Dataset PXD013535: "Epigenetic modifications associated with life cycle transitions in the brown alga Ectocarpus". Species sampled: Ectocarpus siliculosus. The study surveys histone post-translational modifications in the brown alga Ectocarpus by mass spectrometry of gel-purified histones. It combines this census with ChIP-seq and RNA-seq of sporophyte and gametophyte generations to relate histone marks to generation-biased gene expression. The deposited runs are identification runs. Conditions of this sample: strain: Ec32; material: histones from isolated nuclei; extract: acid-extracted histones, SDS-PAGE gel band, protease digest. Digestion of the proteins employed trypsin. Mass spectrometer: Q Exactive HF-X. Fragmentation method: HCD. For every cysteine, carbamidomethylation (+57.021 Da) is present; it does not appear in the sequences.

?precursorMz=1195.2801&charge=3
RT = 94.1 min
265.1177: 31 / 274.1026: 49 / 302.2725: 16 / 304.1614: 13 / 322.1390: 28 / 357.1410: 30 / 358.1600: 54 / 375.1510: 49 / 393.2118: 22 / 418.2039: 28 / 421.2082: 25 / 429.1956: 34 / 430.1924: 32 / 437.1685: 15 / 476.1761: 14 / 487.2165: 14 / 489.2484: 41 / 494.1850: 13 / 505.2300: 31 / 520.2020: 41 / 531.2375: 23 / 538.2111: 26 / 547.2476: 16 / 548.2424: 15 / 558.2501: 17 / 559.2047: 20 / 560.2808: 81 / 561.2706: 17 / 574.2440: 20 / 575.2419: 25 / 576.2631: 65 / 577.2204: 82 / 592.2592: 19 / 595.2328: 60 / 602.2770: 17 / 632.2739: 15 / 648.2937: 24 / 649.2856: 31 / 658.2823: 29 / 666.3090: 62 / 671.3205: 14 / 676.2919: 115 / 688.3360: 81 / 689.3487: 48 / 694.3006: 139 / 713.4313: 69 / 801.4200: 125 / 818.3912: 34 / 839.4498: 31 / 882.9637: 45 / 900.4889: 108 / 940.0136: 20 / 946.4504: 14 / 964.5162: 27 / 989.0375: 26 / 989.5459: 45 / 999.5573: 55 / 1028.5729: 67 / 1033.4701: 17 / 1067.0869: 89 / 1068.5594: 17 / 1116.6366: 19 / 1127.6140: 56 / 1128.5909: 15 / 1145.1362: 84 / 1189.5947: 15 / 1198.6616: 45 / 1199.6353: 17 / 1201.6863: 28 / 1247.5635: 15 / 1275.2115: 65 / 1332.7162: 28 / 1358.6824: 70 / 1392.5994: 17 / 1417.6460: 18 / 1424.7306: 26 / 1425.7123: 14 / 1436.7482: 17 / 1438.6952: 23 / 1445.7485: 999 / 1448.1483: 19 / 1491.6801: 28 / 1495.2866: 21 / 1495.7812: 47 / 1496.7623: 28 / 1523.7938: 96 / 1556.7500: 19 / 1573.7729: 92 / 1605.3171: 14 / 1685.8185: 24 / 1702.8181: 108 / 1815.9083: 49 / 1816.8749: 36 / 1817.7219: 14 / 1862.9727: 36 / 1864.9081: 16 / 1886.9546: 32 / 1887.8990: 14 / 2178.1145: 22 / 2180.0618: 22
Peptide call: TGDTYGVPEDFIGVGVVISPRPPSDLSDISGAPIR (near certain)
PTMs: none | Elemental formula: C159H251N41O53 | Theoretical neutral mass: 3582.8206 Da | Error: -0.6 ppm | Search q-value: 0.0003 | Protein match: L-type lectin-like domain-containing protein (Esi_0000_0111, D8LAZ3) | Protein positions: 151-185 | Species: Ectocarpus siliculosus | Observed mass: 3582.818 Da | Order taken from the database: T1-D3, P8-E9, G15-V16, V17-I18, P20-R21, P22-D25, L26-D28, I29-R35
Annotation: y7 = 713.4313; y10 = 1028.5729; y14 = 1424.7306; y16^2+ = 839.4498; y17^2+ = 882.9637; y19^2+ = 989.0375; y21^2+ = 1067.0869; y22^2+ = 1116.6366; y23^2+ = 1145.1362; y24^2+ = 1201.6863; y25^2+ = 1275.2115; y26^2+ = 1332.7162; y28^2+ = 1445.7485; y29^2+ = 1495.2866; y30^2+ = 1523.7938; y31^2+ = 1605.3171; b3 = 274.1026; b4 = 375.1510; b5 = 538.2111; b6 = 595.2328; b7 = 694.3006; y28-18^2+ = 1436.7482; b4-18 = 357.1410; b5-18 = 520.2020; b6-18 = 577.2204; b7-18 = 676.2919; a7 = 666.3090; precursor-17^3+ = 1189.5947; internal TY = 265.1177; internal TYG = 322.1390; internal TYGV = 421.2082; internal GDTY = 437.1685; internal EDFI = 505.2300; internal PEDFI = 602.2770; y19^2+ 13C = 989.5459; y29^2+ 13C = 1495.7812